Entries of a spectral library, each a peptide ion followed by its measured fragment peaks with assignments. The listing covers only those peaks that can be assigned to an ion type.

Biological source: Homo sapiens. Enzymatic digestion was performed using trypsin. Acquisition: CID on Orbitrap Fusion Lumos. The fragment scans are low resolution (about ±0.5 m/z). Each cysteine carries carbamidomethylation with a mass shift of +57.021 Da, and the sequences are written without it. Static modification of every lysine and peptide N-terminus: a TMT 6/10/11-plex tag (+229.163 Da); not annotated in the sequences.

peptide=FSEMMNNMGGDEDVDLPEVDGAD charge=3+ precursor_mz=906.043
peak 593.3 7 = b3;
peak 664.8 11 = b10++;
peak 684.2 8 = y7-H2O;
peak 702.2 96 = y7;
peak 703.2 31 = y7 isotope;
peak 724.2 11 = b4;
peak 787.1 16 = b12++;
peak 797.2 11 = y8-H2O;
peak 815.2 17 = y8;
peak 816.3 7 = y8 isotope;
peak 844.4 18 = b13++;
peak 855.4 24 = b5;
peak 856.4 15 = b5 isotope;
peak 885.0 14 = b14-H2O++;
peak 894.0 69 = b14++;
peak 930.2 23 = y9;
peak 951.5 57 = b15++;
peak 969.4 10 = b6;
peak 999.0 18 = b16-H2O++;
peak 1008.2 100 = b16++;
peak 1029.4 6 = y10;
peak 1083.4 9 = b7;
peak 1084.4 8 = b7 isotope;
peak 1144.4 6 = y11;
peak 1170.7 16 = b19++;
peak 1214.4 21 = b8;
peak 1271.4 6 = b9
Match probability: 99%